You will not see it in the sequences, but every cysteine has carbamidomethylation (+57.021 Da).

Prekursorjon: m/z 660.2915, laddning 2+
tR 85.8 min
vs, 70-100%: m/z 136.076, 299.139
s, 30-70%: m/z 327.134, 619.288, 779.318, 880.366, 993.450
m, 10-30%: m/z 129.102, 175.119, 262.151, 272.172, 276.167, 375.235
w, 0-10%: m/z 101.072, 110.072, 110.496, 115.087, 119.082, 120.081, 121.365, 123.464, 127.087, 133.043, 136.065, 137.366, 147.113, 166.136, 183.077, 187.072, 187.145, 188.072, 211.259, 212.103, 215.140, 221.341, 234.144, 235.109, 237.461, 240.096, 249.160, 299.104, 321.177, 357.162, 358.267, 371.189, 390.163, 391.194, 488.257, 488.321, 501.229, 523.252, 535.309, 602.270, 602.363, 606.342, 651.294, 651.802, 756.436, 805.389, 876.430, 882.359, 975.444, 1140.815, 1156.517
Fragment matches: 133.043 imm C(cam), 136.076 imm Y, 175.119 y1, 187.145 LT-CO internal, 215.140 LT internal, 262.151 y2, 299.139 a2, 327.134 b2, 390.163 y6++, 391.194 y3, 523.252 b4-H2O, 619.288 y5, 779.318 y6, 880.366 y7, 975.444 y8-H2O, 993.450 y8, 1156.517 y9
Proposed sequence: YYLTCPMESR
Certainty: almost certain, 99%
Runners-up: n/a
Chemical formula: C57H86N14O18S2; Theoretical neutral mass: 1318.5686 Da; Explained intensity: 71%; Cleavages seen: 8 of 9; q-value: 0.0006

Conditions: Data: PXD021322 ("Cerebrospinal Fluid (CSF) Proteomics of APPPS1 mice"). The origin of the sample is Mus musculus. Recorded for this sample: material: cerebrospinal fluid; time: adult. Digestion enzyme: trypsin. Mass spectrometer Q Exactive, fragmentation HCD.